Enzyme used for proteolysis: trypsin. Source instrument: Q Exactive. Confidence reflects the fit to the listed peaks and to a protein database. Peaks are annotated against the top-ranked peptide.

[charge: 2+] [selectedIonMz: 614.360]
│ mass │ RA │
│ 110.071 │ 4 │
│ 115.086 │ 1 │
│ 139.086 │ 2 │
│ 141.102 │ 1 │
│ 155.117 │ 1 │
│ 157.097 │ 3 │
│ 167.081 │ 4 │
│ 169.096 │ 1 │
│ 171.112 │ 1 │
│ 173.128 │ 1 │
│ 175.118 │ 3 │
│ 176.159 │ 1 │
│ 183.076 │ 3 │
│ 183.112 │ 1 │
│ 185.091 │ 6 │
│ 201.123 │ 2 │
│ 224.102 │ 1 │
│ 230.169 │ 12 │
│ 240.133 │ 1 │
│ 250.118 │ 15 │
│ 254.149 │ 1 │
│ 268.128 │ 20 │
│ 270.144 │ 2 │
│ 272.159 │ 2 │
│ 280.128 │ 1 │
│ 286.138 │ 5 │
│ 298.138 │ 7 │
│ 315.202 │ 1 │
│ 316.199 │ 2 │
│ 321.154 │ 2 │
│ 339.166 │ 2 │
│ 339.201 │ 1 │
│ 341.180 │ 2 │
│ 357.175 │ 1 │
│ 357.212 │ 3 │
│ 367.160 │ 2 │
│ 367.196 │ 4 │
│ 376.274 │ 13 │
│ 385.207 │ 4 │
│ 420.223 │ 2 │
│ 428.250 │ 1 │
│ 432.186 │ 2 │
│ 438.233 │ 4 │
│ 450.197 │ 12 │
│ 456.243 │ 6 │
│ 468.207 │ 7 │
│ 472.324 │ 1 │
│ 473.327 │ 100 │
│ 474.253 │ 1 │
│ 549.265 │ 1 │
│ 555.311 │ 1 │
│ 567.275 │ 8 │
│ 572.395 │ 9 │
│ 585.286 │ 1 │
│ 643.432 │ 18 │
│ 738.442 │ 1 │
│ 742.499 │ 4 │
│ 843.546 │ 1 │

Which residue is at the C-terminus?
Lysine, K.

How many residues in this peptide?
Residues: 10.

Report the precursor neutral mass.
A neutral mass of 1226.705 Da follows from (m/z − 1.00728) × 2.

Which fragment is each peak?
- y1, 376.274
- y2, 473.327
- y3, 572.395
- y4, 643.432
- y5, 742.499
- y6, 843.546
- b3, 298.138
- b6, 585.286
- b2-H2O, 183.076
- b3-H2O, 280.128
- b4-H2O, 367.160
- b5-H2O, 468.207
- b6-H2O, 567.275
- a3, 270.144
- internal AP-CO, 141.102
- internal PS-CO, 157.097
- internal PS-H2O, 167.081
- internal AP, 169.096
- internal VA, 171.112
- internal TV-CO, 173.128
- internal TV-H2O, 183.112
- internal PS, 185.091
- internal TV, 201.123
- internal TVA-H2O, 254.149
- internal PST-H2O, 268.128
- internal TVA, 272.159
- internal PST, 286.138
- internal APST, 357.175
- internal PSTV, 385.207
- internal PSTVA, 456.243
- internal PSTVAV, 555.311
- cleaved tag, 230.169

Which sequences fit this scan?
(ac)-SAPSTVAVPK(tmt)
Confidence: 0.99
Other contenders: none

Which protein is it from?
VPS37 C-terminal domain-containing protein (NEMVEDRAFT_v1g233669, A7SWG3), residues 2 to 11.